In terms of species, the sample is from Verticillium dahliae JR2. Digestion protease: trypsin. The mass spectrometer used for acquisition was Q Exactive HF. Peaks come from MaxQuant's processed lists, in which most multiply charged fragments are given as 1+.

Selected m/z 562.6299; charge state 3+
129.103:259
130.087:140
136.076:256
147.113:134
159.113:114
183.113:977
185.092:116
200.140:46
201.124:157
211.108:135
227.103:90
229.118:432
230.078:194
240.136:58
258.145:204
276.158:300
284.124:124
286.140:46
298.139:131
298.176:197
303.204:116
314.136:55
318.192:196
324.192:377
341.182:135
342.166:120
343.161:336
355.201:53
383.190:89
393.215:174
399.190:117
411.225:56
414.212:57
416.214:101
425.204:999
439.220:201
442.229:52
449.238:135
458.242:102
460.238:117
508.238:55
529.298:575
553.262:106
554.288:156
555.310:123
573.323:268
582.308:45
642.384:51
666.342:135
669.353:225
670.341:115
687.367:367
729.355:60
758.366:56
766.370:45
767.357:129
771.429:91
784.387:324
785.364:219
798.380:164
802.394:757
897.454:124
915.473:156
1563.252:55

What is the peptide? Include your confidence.
YIHSVESVEIPEGVK
Posterior probability: 0.99

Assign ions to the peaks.
129.103 is y1-H2O, 130.087 is y1-NH3, 136.076 is imm(Y), 147.113 is y1, 303.204 is y3, 414.212 is b3, 529.298 is y5, 582.308 is b5-H2O, 642.384 is y6, 729.355 is b6, 771.429 is y7, 798.380 is b7-H2O, 897.454 is b8-H2O, 915.473 is b8

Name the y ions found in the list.
y1, y3, y5, y6 and y7.